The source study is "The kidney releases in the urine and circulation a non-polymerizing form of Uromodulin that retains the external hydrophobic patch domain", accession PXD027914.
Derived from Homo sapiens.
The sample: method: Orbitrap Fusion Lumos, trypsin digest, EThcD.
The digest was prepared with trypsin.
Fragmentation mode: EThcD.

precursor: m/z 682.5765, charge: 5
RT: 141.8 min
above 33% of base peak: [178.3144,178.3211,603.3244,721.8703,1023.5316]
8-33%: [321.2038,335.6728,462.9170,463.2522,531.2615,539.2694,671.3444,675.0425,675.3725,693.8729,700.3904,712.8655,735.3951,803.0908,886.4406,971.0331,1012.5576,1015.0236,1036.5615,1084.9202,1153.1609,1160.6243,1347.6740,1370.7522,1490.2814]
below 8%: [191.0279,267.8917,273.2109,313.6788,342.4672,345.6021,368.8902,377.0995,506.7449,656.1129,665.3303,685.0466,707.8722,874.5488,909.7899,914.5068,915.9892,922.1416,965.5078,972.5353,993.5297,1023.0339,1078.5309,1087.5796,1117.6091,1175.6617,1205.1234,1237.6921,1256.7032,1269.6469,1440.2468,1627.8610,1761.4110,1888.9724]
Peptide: FRIVLLDESFHPLNELVPLVYVEDPKGNR, 0.90
Mods: none | Elemental formula: C158H246N40O44 | Monoisotopic mass: 3407.8242 Da | Precursor mass error: +6.4 ppm | Intensity explained: 23% | Backbone bonds with an ion: 11 of 28 | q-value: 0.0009 | Taxon: Bos taurus | Measured neutral mass: 3407.846 Da
Fragment annotation:
| m/z | ion |
|---|---|
| 539.2694 | y9 2+ |
| 693.8729 | y12 2+ |
| 462.9170 | y12 3+ |
| 335.6728 | z6 2+ |
| 531.2615 | z9 2+ |
| 735.3951 | z13 2+ |
| 1160.6243 | z20 2+ |
| 803.0908 | z21 3+ |
| 922.1416 | z24 3+ |
| 675.0425 | b17 3+ |
| 321.2038 | c2 |
| 874.5488 | c7 |
| 1237.6921 | c10 |
| 971.0331 | c16 2+ |
| 1256.7032 | c21 2+ |
| 1370.7522 | c23 2+ |
| 671.3444 | z6+H |
| 463.2522 | y12 3+ 13C |
| 675.3725 | b17 3+ 13C |